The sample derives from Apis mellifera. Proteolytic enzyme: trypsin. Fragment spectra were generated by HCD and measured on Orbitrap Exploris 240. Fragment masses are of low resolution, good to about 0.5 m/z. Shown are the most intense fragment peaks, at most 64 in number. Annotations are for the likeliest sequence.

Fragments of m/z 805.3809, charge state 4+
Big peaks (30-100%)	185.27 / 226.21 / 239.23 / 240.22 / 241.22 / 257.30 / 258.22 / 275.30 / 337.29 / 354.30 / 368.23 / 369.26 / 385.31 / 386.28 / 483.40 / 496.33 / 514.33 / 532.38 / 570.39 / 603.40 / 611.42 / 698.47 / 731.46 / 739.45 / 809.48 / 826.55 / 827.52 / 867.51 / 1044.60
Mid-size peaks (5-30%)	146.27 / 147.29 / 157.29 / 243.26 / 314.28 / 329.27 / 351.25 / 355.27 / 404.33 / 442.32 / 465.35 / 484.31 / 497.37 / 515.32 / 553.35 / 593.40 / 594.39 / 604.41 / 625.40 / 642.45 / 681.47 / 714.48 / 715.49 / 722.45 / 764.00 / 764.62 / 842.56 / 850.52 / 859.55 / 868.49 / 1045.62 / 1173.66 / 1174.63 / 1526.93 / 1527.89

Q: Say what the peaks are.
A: 147.29 (y1 +K) | 275.30 (y2 +Q) | 404.33 (y3 +E) | 532.38 (y4 +Q) | 603.40 (y5 +A) | 731.46 (y6 +Q) | 859.55 (y7 +Q) | 1044.60 (y9 +GQ) | 1173.66 (y10 +E) | 715.49 (y12(2+) +QQ) | 1526.93 (y13 +P) | 764.00 (y13(2+)) | 185.27 (b2 +LA) | 314.28 (b3 +E) | 442.32 (b4 +Q) | 570.39 (b5 +Q) | 698.47 (b6 +Q) | 826.55 (b7 +Q) | 257.30 (y2-H2O) | 714.48 (y6-NH3) | 842.56 (y7-NH3) | 553.35 (b5-NH3) | 681.47 (b6-NH3) | 809.48 (b7-NH3) | 157.29 (a2) | 604.41 (y5 M+1) | 827.52 (b7 M+1) | 1045.62 (y9 M+1) | 1174.63 (y10 M+1) | 1527.89 (y13 M+1)

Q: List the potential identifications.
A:
  LAEQQQQPQQEQQQPQQEGQQQAQEQK, probability 99%

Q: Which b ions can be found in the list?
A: b2, b3, b4, b5, b6 and b7.

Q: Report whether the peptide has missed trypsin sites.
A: Missed cleavages: none.

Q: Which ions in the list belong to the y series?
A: y1, y2, y3, y4, y5, y6, y7, y9, y10, y12 and y13.

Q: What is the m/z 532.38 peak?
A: Identity of m/z 532.38: y4 - the last 4 residues (QEQK), charge 1+.